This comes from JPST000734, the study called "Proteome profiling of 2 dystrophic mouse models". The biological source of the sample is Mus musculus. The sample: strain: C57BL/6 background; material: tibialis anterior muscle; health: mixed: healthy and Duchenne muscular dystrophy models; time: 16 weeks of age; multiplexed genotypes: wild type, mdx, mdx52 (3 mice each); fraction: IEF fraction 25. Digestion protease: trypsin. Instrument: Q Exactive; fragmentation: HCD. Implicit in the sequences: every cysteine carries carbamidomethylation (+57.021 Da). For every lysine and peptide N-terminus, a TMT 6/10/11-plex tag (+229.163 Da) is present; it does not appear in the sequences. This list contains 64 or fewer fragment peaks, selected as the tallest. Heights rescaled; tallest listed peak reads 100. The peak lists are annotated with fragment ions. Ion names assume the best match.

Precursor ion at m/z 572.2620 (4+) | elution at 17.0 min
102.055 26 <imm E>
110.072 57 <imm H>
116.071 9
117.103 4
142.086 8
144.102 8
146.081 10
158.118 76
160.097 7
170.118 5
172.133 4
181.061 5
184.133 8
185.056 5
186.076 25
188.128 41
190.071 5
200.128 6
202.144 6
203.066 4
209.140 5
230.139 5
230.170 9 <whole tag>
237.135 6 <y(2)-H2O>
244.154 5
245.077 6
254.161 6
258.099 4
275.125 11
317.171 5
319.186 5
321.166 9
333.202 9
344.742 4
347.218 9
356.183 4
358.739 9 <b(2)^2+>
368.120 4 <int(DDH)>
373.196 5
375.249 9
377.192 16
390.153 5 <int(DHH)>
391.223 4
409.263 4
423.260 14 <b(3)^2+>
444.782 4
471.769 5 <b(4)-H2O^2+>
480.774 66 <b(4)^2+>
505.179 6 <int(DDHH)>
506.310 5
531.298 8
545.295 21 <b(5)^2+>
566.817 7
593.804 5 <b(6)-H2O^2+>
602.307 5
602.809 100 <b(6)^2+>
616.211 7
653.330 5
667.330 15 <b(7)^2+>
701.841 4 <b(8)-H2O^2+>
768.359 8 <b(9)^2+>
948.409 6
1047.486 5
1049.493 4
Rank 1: KEEDEDESDEDDHHV
ID confidence: 85%
Also possible: anything else, 15%
Chemical formula: C87[13C]8H142N22[15N]2O41
Intensity explained: 46%
Bonds covered: 7 of 14
Source protein: Histidine-rich calcium-binding protein (Hrc, Q9WVE4)
Position in protein: 317-331
Taxon: Mus musculus
Precursor neutral mass: 2285.019 Da
Termini: one end was not made by the enzyme